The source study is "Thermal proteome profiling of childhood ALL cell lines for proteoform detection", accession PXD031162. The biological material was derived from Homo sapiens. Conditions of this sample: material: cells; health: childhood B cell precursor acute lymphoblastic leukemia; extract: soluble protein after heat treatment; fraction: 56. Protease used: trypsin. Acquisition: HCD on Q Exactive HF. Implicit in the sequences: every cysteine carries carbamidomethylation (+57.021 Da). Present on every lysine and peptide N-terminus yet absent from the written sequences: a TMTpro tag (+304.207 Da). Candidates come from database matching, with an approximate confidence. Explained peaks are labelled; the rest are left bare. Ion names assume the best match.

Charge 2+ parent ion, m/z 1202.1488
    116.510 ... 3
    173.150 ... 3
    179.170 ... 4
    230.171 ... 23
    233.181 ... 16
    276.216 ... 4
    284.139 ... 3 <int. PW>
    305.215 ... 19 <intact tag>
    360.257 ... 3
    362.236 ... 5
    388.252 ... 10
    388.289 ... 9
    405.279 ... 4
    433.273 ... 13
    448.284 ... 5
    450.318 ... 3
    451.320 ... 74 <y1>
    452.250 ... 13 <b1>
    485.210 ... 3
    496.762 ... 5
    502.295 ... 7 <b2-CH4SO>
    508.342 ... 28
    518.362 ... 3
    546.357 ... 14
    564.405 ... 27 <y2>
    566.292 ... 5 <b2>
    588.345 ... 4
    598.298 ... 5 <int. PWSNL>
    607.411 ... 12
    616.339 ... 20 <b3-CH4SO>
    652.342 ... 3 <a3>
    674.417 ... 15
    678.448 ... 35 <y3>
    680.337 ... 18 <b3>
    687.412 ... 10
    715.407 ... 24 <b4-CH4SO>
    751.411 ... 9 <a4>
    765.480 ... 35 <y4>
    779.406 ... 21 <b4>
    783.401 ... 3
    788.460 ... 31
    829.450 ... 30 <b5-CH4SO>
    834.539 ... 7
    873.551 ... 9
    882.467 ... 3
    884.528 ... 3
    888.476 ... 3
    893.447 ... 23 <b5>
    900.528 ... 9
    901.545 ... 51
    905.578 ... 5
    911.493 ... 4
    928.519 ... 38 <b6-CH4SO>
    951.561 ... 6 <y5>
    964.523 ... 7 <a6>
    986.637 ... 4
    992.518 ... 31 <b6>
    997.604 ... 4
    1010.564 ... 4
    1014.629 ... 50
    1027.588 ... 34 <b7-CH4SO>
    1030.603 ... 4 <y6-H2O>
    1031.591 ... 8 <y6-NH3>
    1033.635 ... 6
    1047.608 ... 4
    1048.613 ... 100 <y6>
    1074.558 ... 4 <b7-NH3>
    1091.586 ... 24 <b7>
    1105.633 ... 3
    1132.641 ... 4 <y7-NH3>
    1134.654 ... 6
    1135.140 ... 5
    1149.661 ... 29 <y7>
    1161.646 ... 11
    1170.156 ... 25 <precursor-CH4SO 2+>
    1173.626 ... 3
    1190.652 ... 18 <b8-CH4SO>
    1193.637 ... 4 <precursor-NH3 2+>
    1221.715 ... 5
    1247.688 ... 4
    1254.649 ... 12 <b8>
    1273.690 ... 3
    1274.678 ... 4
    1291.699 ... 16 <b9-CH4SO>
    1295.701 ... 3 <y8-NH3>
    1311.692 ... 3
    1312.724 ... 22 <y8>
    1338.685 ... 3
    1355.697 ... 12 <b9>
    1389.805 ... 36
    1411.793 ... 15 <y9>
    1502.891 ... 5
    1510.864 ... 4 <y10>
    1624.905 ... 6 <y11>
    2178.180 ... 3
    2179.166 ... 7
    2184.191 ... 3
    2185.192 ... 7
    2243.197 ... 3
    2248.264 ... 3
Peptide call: M(+15.99)NNVNVVYTPWSNLK
Chance of being right: 90%
Modified residues: oxidation on M1 | Molecular formula: C96[13C]14H173N23[15N]4O30S | Calculated monoisotopic mass: 2402.2913 Da | Precursor error: -3.5 ppm | Bond coverage: 14 of 14 | Residues the ladder does not order: none